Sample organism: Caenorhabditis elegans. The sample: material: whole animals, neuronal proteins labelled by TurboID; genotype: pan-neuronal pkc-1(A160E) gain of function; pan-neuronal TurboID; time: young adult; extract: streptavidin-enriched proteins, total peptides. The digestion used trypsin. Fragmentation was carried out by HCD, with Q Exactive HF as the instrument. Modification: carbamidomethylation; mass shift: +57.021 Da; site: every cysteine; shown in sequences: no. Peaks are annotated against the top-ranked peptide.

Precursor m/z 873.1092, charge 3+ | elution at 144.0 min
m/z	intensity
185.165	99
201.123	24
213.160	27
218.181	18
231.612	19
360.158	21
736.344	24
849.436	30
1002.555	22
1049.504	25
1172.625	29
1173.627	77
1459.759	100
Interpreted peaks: {"185.165": "a2+", "201.123": "int. VT", "213.160": "b2+", "360.158": "y6-NH3++", "736.344": "y6+", "849.436": "y7+", "1049.504": "y9+", "1459.759": "y13+"}
Interpretation: IVTDLSDNSNVPSLLAELGMYTHK
Probability: 60%
Observed mass: 2616.306 Da